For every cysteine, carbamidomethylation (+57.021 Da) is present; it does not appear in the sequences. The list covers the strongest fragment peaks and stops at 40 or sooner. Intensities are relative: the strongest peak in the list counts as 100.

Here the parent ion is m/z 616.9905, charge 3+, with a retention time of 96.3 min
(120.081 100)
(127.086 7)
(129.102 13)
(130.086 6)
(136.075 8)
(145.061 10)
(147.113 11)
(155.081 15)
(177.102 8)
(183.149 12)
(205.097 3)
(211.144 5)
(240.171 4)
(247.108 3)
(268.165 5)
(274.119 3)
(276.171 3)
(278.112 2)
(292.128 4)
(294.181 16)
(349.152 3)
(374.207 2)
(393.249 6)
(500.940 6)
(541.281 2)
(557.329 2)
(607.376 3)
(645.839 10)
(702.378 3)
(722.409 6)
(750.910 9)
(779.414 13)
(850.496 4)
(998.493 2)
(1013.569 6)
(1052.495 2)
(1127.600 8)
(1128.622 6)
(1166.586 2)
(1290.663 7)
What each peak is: {"F immonium": 120.081, "y2": 294.181, "internal GP": 155.081, "y13^2": 779.414, "y1-H2O": 129.102, "internal PI-CO": 183.149, "y1": 147.113, "b2": 145.061, "y10^2": 645.839, "y12^2": 750.910, "Y immonium": 136.075, "y9": 1127.600, "internal GF-CO": 177.102, "internal GP-CO": 127.086, "y10": 1290.663, "y3": 393.249, "y8": 1013.569, "y6": 722.409, "y1-NH3": 130.086, "internal GPI": 268.165, "internal PI": 211.144, "y7": 850.496, "b3": 292.128, "y5": 607.376, "b3-H2O": 274.119, "y11^2": 702.378, "internal GF": 205.097, "y2-H2O": 276.171, "b4": 349.152, "internal YN": 278.112, "internal PIY": 374.207, "b6-H2O": 541.281}
Likeliest peptide: SGFGPIYNYKDTIVFK (prob. 0.99)
Error: +2.1 ppm | Explained intensity: 92% | Backbone bonds with an ion: 13 of 15 | Protein: C4b-binding protein alpha chain (C4BPA, P04003) | Protein's organism: Homo sapiens | Precursor neutral mass: 1847.950 Da | Specificity: one end was not made by the enzyme | Stretches of unproven order: S1-G2, T12-I13

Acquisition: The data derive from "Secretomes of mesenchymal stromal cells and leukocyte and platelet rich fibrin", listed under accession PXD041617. The sample under study is from Homo sapiens. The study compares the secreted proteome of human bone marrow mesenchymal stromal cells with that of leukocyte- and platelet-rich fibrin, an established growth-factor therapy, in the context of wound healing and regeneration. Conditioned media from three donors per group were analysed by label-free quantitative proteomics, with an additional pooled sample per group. Experimental condition: material: L-PRF conditioned medium; extract: conditioned medium, 3 kDa ultrafiltration. The sample was digested using trypsin. The mass spectrometer used was LTQ Orbitrap Elite, with HCD as the fragmentation method.